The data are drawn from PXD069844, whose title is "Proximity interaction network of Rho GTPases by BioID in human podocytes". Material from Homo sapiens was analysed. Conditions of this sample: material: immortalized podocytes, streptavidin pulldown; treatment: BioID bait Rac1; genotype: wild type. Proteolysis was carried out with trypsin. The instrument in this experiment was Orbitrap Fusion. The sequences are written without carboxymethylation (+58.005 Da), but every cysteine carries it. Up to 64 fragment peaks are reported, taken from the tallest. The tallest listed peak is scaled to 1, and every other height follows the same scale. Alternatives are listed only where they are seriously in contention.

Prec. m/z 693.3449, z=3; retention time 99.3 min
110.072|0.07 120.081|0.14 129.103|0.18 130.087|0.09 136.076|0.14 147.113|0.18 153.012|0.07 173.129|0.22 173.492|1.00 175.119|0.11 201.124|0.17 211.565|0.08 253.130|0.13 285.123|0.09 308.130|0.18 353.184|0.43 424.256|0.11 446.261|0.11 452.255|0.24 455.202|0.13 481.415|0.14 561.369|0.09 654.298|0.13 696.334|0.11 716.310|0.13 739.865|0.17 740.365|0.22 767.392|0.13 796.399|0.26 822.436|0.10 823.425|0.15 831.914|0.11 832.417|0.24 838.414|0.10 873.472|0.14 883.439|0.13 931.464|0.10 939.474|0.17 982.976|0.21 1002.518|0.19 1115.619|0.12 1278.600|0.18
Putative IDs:
* ISNTAISISDHTALAQFCK 0.99
Modifications: only the fixed ones | Explained intensity: 47% | Backbone bonds with an ion: 15 of 18 | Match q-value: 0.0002 | Protein's organism: Homo sapiens | Measured neutral mass: 2077.013 Da
Annotated peaks: 796.399: y14++ | 173.129: a2+ | 740.365: y13++ M+1 | 982.976: y18++ | 1002.518: b10+ | 1278.600: y11+ | 308.130: y2+ | 129.103: y1-H2O+ | 147.113: y1+ | 739.865: y13++ | 201.124: b2+ | 939.474: y8+ | 120.081: immonium F | 767.392: y6+ | 455.202: y3+ | 654.298: y5+ | 696.334: y12++ | 831.914: y15++ | 838.414: y7+ | 130.087: y1-NH3+ | 110.072: immonium H